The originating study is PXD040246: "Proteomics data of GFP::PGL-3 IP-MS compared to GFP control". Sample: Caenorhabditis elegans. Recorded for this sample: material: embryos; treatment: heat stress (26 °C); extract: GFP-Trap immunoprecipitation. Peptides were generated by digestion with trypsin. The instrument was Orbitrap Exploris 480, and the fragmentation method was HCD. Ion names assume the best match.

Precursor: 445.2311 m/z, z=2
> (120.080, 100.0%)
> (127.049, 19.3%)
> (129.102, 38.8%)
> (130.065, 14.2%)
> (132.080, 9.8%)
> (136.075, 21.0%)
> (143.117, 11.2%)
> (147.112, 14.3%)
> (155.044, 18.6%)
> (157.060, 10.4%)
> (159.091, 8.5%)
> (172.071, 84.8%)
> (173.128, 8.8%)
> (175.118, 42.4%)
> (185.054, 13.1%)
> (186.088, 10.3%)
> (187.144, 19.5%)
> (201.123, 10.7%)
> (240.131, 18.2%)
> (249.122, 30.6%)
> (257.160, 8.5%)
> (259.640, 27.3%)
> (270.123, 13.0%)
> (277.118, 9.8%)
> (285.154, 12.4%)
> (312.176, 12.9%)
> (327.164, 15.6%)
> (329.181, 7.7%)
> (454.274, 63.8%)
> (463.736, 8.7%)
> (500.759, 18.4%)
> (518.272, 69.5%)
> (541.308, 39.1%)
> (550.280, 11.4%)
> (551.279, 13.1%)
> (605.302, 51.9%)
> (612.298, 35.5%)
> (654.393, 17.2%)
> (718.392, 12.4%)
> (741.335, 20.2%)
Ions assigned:
* 175.118 = y1+ +R
* 518.272 = y4+ +PVM(+15.99)
* 259.640 = y4++
* 605.302 = y5+ +S
* 718.392 = y6+ +L
* 172.071 = b2+ +GN
* 285.154 = b3+ +L
* 454.274 = y4-CH4SO+
* 541.308 = y5-CH4SO+
* 654.393 = y6-CH4SO+
* 155.044 = b2-NH3+
* 551.279 = b6-NH3+
* 257.160 = a3+
ID: GNLSPVM(+15.99)R
Estimated confidence: firm, 98%
Alternatives: nothing close
Intensity explained: 47%
Cleavages seen: 4 of 7
Measured neutral mass: 888.448 Da
Order not shown by the fragments: G1-N2, P5-M7